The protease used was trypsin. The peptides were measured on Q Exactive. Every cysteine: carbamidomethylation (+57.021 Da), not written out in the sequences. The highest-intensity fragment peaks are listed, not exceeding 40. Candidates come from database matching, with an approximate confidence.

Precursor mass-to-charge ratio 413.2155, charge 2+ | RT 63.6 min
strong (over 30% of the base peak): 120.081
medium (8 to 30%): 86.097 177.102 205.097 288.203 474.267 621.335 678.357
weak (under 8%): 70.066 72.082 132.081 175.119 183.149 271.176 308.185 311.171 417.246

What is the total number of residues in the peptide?
Length: 7 residues.

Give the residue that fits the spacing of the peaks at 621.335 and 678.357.
Delta = 57.022; match: glycine (G) (residue mass 57.021).

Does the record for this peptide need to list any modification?
No.

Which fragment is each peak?
y1 +R at 175.119, y2 +L at 288.203, y3 +E at 417.246, y4 +G at 474.267, y5 +F at 621.335, y5²⁺ at 311.171, y6 +G at 678.357, b2 +FG at 205.097, y2-NH3 at 271.176, a2 at 177.102, Imm-L/I at 86.097, Imm-F at 120.081

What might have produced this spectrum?
FGFGELR
Posterior probability: 0.99
Runners-up: -